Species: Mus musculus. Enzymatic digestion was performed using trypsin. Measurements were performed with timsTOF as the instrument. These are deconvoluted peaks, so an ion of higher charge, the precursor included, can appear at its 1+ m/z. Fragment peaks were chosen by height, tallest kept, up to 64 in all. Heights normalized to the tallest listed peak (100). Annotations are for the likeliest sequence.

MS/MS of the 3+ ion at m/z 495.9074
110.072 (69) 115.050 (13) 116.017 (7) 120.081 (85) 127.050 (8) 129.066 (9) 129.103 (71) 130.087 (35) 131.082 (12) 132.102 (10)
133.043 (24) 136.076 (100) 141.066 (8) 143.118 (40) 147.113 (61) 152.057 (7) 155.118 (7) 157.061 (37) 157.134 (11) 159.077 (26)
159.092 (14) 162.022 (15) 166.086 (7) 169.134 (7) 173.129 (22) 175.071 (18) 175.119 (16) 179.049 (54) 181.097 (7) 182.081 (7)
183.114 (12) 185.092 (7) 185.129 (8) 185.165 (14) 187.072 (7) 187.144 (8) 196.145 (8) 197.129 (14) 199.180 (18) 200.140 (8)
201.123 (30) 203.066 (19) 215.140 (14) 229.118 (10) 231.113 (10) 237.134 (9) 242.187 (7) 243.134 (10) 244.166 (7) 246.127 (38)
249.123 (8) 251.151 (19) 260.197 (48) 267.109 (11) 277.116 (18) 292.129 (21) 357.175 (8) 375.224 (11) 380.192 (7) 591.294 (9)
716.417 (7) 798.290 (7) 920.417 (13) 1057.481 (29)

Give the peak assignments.
- y1 +K, 147.113
- y2 +L, 260.197
- y3 +D, 375.224
- y5 +SE, 591.294
- y8 +EAE, 920.417
- y9 +H, 1057.481
- b2 +SD, 203.066
- y1-H2O, 129.103
- y1-NH3, 130.087
- y2-H2O, 242.187
- a2, 175.071
- int LHE, 380.192
- Imm-H, 110.072

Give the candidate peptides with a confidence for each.
SDILHEAESEDLK
Est. probability: 0.99